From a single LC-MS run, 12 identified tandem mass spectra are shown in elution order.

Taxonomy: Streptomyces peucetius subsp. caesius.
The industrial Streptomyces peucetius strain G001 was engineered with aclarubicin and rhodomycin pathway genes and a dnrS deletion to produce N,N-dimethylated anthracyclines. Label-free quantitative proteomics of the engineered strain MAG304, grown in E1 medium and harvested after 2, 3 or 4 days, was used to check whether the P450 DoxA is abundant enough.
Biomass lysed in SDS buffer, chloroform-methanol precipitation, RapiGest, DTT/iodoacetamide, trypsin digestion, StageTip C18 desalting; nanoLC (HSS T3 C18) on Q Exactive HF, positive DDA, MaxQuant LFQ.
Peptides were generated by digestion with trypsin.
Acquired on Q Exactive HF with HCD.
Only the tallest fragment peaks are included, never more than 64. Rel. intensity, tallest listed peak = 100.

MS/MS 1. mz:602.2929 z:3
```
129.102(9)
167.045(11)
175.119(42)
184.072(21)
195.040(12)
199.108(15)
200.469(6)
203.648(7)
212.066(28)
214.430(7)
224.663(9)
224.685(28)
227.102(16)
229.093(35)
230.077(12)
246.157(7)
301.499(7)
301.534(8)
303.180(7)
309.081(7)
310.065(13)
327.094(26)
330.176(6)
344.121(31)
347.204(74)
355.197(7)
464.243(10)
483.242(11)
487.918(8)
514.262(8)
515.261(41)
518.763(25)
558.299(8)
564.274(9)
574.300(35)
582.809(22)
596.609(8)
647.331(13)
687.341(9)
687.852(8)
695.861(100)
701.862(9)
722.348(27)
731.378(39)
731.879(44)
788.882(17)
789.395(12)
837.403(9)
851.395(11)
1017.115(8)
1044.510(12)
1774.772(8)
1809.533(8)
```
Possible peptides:
1. NNDAPEKASRPYDTAR - near certain, 99%
Formula: C74H117N25O28 | Precursor mass error: +3.8 ppm | Matched intensity: 67% | Backbone bonds with an ion: 12 of 15 | Observed mass: 1803.857 Da
Assigned peaks: y12++ = 695.86; y3 = 347.20; y13++ iso1 = 731.88; y1 = 175.12; y13++ = 731.38; b2 = 229.09; y10-NH3++ = 574.30; b3 = 344.12; b2-NH3 = 212.07; y6 = 722.35; b3-NH3 = 327.09; y9++ = 518.76; y10++ = 582.81; PE internal = 227.10; PE-CO internal = 199.11; y11++ = 647.33; ND internal = 230.08; y8++ = 483.24; y15+++ = 564.27; y12-NH3++ = 687.34; y15-NH3++ = 837.40; y13+++ = 487.92; PEK internal = 355.20; y2 = 246.16; y3-NH3 = 330.18

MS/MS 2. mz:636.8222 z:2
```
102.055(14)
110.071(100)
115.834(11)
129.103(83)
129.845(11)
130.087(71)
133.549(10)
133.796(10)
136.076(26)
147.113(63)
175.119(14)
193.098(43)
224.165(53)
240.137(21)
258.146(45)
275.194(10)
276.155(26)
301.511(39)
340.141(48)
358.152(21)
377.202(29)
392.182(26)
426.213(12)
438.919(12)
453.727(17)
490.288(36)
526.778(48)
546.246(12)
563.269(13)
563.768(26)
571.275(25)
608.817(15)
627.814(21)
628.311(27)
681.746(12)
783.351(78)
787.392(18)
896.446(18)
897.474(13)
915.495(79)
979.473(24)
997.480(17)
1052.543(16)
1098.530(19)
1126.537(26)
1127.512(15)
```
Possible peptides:
1. GYHGRPDLTEK - near certain, 99%
Formula: C55H85N17O18 | Precursor mass error: +3.1 ppm | Matched intensity: 79% | Backbone bonds with an ion: 7 of 10 | Observed mass: 1271.630 Da
Assigned peaks: imm. H = 110.07; y1-H2O = 129.10; y8 = 915.50; b7 = 783.35; y1-NH3 = 130.09; y1 = 147.11; y9++ = 526.78; b3-H2O = 340.14; y2-H2O = 258.15; a2 = 193.10; y4 = 490.29; y3 = 377.20; p-NH3++ = 628.31; imm. Y = 136.08; b10++ = 563.77; y2 = 276.16; b7++ = 392.18; b10 = 1126.54; b5 = 571.28; b9-H2O = 979.47; p-H2O++ = 627.81; b3 = 358.15; a10 = 1098.53; b8 = 896.45; b9 = 997.48; y9 = 1052.54; imm. E = 102.06; y8-H2O = 897.47; GRPD internal = 426.21

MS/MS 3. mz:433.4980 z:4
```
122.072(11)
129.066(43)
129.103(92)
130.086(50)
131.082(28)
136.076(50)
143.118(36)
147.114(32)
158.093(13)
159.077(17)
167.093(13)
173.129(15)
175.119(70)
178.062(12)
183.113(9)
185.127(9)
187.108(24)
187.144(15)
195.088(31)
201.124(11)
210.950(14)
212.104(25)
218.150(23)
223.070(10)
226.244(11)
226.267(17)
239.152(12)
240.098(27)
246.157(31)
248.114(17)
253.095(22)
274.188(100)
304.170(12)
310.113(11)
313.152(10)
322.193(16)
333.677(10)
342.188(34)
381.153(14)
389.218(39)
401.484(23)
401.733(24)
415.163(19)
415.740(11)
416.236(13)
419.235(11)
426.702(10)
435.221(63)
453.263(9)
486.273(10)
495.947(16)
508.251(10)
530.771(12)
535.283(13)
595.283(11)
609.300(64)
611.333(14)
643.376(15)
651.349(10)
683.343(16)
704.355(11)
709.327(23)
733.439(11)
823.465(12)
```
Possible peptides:
1. AGHDVVRPQKPNTIAK - very likely, 90%
Formula: C75H127N25O22 | Precursor mass error: +2.4 ppm | Matched intensity: 25% | Backbone bonds with an ion: 6 of 15 | Observed mass: 1729.963 Da
Assigned peaks: y1-H2O = 129.10; y1-NH3 = 130.09; b2 = 129.07; y1 = 147.11; y14++++ iso1 = 401.73; y2 = 218.15; y14++++ = 401.48; b3-H2O = 248.11; y6++ = 322.19; y6 = 643.38; b4 = 381.15; y2-NH3 = 201.12; y15++++ = 415.74

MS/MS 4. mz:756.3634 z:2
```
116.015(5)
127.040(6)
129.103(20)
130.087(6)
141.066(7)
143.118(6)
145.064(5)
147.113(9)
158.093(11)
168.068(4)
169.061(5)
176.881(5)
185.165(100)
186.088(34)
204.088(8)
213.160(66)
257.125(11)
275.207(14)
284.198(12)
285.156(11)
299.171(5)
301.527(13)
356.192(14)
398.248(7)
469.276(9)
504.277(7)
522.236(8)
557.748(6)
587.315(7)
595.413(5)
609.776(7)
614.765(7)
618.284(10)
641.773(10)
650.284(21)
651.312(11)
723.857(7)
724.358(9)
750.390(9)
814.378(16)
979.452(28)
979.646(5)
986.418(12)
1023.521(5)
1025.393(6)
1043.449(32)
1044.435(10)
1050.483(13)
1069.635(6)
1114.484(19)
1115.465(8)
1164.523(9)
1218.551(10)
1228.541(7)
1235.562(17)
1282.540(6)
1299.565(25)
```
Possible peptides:
1. IVANAGGDYM(ox)GGDKK - near certain, 99%
Formula: C63H102N18O23S | Precursor mass error: +2.4 ppm | Matched intensity: 81% | Backbone bonds with an ion: 10 of 14 | Observed mass: 1510.712 Da
Assigned peaks: a2 = 185.17; b2 = 213.16; AN internal = 186.09; y10 = 1043.45; y10-CH4SO = 979.45; y13 = 1299.57; y13++ = 650.28; y1-H2O = 129.10; y11 = 1114.48; y13-CH4SO = 1235.56; y7 = 814.38; y2 = 275.21; VANA internal = 356.19; y11-CH4SO = 1050.48; y9 = 986.42; b3 = 284.20; ANA internal = 257.13; VAN internal = 285.16; AN-CO internal = 158.09; y6 = 651.31; y13-NH3++ = 641.77; y13-CH4SO++ = 618.28; p-CH4SO++ = 724.36; y12-CH4SO = 1164.52; b5 = 469.28; y1 = 147.11; y10++ = 522.24; y5 = 504.28; y12++ = 614.77; b4 = 398.25; y12 = 1228.54; y6-CH4SO = 587.32; y1-NH3 = 130.09; y13-NH3 = 1282.54; y11++ = 557.75

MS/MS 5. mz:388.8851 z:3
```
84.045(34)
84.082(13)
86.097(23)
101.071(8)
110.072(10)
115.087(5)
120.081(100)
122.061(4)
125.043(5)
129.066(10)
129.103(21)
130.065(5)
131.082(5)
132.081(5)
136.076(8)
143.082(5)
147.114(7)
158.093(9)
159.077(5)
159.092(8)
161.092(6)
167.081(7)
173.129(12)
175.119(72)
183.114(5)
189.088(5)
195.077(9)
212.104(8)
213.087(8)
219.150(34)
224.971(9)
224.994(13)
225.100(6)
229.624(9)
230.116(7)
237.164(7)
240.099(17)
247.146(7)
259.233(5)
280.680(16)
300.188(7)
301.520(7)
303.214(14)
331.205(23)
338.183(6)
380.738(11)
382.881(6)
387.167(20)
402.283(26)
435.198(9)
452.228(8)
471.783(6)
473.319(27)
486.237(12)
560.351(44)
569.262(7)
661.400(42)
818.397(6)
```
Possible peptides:
1. QEFVTSAVKR - near certain, 99%
Formula: C51H85N15O16 | Precursor mass error: +3.1 ppm | Matched intensity: 68% | Backbone bonds with an ion: 7 of 9 | Observed mass: 1163.633 Da
Assigned peaks: imm. F = 120.08; y1 = 175.12; y5 = 560.35; y6 = 661.40; FV-CO internal = 219.15; imm. E-H2O = 84.05; y4 = 473.32; y3 = 402.28; y6++ = 331.21; b3-H2O = 387.17; b2-H2O = 240.10; y5++ = 280.68; y2 = 303.21; imm. K-NH3 = 84.08; b4-H2O = 486.24; y7++ = 380.74; y1-NH3 = 158.09; a1 = 101.07; y4++ = 237.16; a2 = 230.12; FV internal = 247.15; TS-CO internal = 161.09; p-H2O+++ = 382.88; TS internal = 189.09; SA internal = 159.08; SA-CO internal = 131.08

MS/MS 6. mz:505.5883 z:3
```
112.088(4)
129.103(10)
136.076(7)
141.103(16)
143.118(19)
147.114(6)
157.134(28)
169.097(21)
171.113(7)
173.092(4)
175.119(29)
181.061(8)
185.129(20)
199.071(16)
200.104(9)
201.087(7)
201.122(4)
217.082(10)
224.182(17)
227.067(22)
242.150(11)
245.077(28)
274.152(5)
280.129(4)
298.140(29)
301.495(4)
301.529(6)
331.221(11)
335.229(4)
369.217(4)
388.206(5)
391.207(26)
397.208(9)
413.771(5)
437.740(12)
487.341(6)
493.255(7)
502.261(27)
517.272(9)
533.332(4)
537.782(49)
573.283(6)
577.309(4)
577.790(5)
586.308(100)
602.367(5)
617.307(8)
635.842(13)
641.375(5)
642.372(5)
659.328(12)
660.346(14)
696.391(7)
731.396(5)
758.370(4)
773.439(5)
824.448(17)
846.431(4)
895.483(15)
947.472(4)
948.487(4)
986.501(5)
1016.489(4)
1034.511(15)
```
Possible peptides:
1. EDVPAEVVESERR - near certain, 99%
Formula: C62H103N19O25 | Precursor mass error: +3.8 ppm | Matched intensity: 56% | Backbone bonds with an ion: 9 of 12 | Observed mass: 1513.743 Da
Assigned peaks: y10++ = 586.31; y9++ = 537.78; y1 = 175.12; PAE internal = 298.14; b2 = 245.08; y8++ = 502.26; y10+++ = 391.21; b2-H2O = 227.07; PA internal = 169.10; PA-CO internal = 141.10; y11++ = 635.84; y7++ = 437.74; y2 = 331.22; a2 = 217.08; VPAE internal = 397.21; AE internal = 201.09; y8-H2O++ = 493.26; y6++ = 388.21; y10-NH3++ = 577.79; y4++ = 274.15; AE-CO internal = 173.09; PAE-H2O internal = 280.13; imm. R-NH3 = 112.09

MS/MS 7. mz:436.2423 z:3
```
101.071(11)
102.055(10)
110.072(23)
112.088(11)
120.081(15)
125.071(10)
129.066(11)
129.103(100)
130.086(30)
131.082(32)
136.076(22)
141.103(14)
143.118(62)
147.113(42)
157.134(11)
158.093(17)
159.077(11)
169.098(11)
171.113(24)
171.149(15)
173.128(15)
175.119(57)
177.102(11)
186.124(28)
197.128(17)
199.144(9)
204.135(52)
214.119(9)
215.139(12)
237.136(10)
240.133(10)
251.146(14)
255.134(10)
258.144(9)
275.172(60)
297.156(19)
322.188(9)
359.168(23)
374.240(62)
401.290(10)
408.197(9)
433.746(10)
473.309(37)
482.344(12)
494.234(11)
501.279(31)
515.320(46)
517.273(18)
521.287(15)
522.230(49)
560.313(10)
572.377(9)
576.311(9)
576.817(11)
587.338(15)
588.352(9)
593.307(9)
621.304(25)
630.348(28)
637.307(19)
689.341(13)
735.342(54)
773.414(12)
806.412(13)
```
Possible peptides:
1. SRDYVNVVVAGK - near certain, 99%
Formula: C57H95N17O18 | Precursor mass error: +0.7 ppm | Matched intensity: 45% | Backbone bonds with an ion: 9 of 11 | Observed mass: 1305.705 Da
Assigned peaks: y1-H2O = 129.10; y4 = 374.24; y3 = 275.17; b6 = 735.34; y2 = 204.14; b4 = 522.23; y1 = 147.11; y5 = 473.31; y1-NH3 = 130.09; y2-H2O = 186.12; b5 = 621.30; b3 = 359.17; imm. Y = 136.08; imm. R-NH3 = 112.09; a4 = 494.23; y3-NH3 = 258.14; y6 = 572.38; a5 = 593.31

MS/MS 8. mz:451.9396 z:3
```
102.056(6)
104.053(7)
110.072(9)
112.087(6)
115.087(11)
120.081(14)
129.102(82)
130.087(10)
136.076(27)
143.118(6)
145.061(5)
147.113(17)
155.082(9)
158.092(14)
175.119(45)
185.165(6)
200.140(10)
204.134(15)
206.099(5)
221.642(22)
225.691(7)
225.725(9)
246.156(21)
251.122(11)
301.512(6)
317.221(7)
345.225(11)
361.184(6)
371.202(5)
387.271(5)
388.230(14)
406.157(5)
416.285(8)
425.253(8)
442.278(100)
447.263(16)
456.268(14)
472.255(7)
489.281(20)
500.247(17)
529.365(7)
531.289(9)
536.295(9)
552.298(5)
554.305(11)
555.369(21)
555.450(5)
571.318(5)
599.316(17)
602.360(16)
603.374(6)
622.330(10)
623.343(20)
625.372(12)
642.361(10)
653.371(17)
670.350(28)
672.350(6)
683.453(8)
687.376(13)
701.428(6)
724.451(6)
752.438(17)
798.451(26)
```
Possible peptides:
1. RPGAATVVLTGGVR - very likely, 90%
Formula: C58H104N20O17 | Precursor mass error: +6.0 ppm | Matched intensity: 31% | Backbone bonds with an ion: 6 of 13 | Observed mass: 1352.797 Da
Assigned peaks: y9-H2O++ = 442.28; y1 = 175.12; y5 = 489.28; b8 = 752.44; b7 = 653.37; y6 = 602.36; y1-NH3 = 158.09; y4 = 388.23; b6 = 554.31; b6-H2O = 536.30; y5-NH3 = 472.26; y7 = 701.43; imm. R-NH3 = 112.09; y4-NH3 = 371.20
Probable co-eluting peptide: VRDEVAKLPGLR/3 at m/z 451.61, with y3 = 345.23; b4 = 500.25; b5 = 599.32; b6 = 670.35; y6 = 683.45; b7 = 798.45

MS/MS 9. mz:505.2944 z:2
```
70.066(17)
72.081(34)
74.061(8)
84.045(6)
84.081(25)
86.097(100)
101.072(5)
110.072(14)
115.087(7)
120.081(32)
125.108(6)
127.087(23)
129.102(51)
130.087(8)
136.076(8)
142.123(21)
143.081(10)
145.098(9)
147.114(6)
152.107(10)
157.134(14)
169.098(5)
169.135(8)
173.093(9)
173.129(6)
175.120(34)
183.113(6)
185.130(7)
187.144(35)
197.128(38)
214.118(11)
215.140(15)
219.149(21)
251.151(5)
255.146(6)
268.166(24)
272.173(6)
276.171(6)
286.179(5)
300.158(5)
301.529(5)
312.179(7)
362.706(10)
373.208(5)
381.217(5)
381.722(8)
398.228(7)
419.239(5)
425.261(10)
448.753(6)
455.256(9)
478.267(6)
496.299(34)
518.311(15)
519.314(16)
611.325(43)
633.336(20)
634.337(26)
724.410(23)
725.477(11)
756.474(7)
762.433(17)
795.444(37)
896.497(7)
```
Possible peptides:
1. LTALDALHR - near certain, 99%
Formula: C44H76N14O13 | Precursor mass error: +2.6 ppm | Matched intensity: 50% | Backbone bonds with an ion: 8 of 8 | Observed mass: 1008.574 Da
Assigned peaks: imm. L/I = 86.10; y5 = 611.33; b2-H2O = 197.13; y7 = 795.44; a2 = 187.14; y4 = 496.30; y1 = 175.12; b3-H2O = 268.17; y6 = 724.41; b2 = 215.14; imm. H = 110.07; AL-CO internal = 157.13; y6++ = 362.71; y3 = 425.26; TA internal = 173.09; TA-CO internal = 145.10; imm. T = 74.06; y8 = 896.50; AL internal = 185.13; y7++ = 398.23; y2 = 312.18; y8++ = 448.75; b3 = 286.18; LH internal = 251.15; ALD internal = 300.16

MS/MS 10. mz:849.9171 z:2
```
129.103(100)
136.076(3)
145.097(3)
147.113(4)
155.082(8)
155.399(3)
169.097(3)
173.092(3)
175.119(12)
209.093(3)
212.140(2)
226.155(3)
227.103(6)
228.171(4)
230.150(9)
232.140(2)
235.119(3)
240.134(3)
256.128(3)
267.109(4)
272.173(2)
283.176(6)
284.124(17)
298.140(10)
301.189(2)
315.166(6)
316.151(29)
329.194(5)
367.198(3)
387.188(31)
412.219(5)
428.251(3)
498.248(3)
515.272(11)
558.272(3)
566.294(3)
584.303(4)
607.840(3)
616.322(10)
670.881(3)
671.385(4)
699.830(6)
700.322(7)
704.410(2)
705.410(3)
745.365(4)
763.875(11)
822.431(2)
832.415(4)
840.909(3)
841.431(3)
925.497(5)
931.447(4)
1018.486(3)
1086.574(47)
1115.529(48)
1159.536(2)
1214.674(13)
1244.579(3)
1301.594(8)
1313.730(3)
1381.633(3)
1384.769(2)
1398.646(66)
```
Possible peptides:
1. ATKPGEPSWETPWGR - near certain, 99%
Formula: C77H111N21O23 | Precursor mass error: +2.0 ppm | Matched intensity: 42% | Backbone bonds with an ion: 12 of 14 | Observed mass: 1697.820 Da
Assigned peaks: y12 = 1398.65; y9 = 1115.53; PGE internal = 284.12; y1 = 175.12; y4 = 515.27; y13++ = 763.88; y5 = 616.32; b2-H2O = 155.08; y11 = 1301.59; y12++ = 699.83; b3-H2O = 283.18; KPGE internal = 412.22; b6 = 584.30; y6 = 745.37; y7 = 931.45; y8 = 1018.49; y9++ = 558.27; a2 = 145.10; b2 = 173.09; b6-H2O = 566.29; p-H2O++ = 840.91; y4-NH3 = 498.25; y10 = 1244.58; y12-NH3 = 1381.63; y2 = 232.14; b3 = 301.19

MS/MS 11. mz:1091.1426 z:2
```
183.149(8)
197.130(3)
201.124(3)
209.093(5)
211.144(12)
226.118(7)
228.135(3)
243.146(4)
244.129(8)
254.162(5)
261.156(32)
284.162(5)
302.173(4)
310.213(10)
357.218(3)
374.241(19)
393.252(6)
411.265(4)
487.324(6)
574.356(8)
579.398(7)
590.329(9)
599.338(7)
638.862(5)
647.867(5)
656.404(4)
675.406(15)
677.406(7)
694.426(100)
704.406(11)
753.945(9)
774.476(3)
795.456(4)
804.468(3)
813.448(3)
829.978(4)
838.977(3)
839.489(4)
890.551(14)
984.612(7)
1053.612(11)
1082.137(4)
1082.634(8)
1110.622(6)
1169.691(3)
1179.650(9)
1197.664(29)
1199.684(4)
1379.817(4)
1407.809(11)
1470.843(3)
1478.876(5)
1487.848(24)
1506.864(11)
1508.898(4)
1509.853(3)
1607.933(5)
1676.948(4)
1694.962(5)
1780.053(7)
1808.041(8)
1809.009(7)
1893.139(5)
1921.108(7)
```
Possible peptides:
1. RPVIIDPVYGSPLVTSLINK - near certain, 99%
Formula: C101H169N25O28 | Precursor mass error: +6.3 ppm | Matched intensity: 89% | Backbone bonds with an ion: 14 of 19 | Observed mass: 2180.271 Da
Assigned peaks: b6 = 694.43; y2 = 261.16; b11 = 1197.66; y14 = 1487.85; y3 = 374.24; y6 = 675.41; b8 = 890.55; PL internal = 211.14; b13++ = 704.41; b14 = 1506.86; b9 = 1053.61; b13 = 1407.81; PVI internal = 310.21; b14++ = 753.95; b11-H2O++ = 590.33; b11-H2O = 1179.65; y5 = 574.36; b17 = 1808.04; y2-NH3 = 244.13; p-NH3++ = 1082.63; PL-CO internal = 183.15; b18 = 1921.11; a17 = 1780.05; b5 = 579.40; b6-NH3 = 677.41; y9 = 984.61; b11++ = 599.34; b10 = 1110.62; y4 = 487.32; b12-H2O++ = 638.86; b15 = 1607.93; b2 = 254.16; a14 = 1478.88; b12++ = 647.87; b16 = 1694.96; TSL-H2O internal = 284.16; b16-H2O = 1676.95; a13 = 1379.82; y2-H2O = 243.15; b15-H2O++ = 795.46; p-H2O++ = 1082.14; PLVT internal = 411.27; TSL internal = 302.17; y3-NH3 = 357.22; b16-H2O++ = 838.98; IN internal = 228.14; y7 = 774.48; PV internal = 197.13; y14-NH3 = 1470.84; VT internal = 201.12; b15++ = 804.47

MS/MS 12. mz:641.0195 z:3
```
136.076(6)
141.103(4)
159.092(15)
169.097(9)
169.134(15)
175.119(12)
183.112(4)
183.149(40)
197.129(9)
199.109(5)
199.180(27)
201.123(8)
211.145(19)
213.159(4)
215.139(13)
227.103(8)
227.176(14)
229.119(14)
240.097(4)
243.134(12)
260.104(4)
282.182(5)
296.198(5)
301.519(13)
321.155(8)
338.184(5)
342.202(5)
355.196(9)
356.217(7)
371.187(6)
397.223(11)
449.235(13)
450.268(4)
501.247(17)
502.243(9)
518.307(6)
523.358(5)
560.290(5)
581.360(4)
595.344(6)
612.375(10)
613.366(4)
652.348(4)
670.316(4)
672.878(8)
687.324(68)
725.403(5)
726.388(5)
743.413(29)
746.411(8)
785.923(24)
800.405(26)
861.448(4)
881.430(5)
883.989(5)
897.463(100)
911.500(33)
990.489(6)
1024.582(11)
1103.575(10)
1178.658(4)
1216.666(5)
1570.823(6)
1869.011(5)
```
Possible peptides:
1. KLLEQMPAIPLWYYR - near certain, 99%
Formula: C93H141N21O21S | Precursor mass error: +1.8 ppm | Matched intensity: 71% | Backbone bonds with an ion: 9 of 14 | Observed mass: 1920.037 Da
Assigned peaks: y6 = 897.46; y4 = 687.32; IP-CO internal = 183.15; b8 = 911.50; b6 = 743.41; LL-CO internal = 199.18; y5 = 800.41; IP internal = 211.15; y3 = 501.25; b3-H2O++ = 169.13; imm. W = 159.09; LL internal = 227.18; LE-CO internal = 215.14; y6++ = 449.24; y1 = 175.12; LE internal = 243.13; PLW internal = 397.22; b9 = 1024.58; b5 = 612.38; PA internal = 169.10; y2-NH3 = 321.16; LLE internal = 356.22; b5-NH3 = 595.34; imm. Y = 136.08; y2 = 338.18; PLWY internal = 560.29; b6-H2O = 725.40; PAI internal = 282.18; b6-NH3 = 726.39; y9 = 1178.66; PA-CO internal = 141.10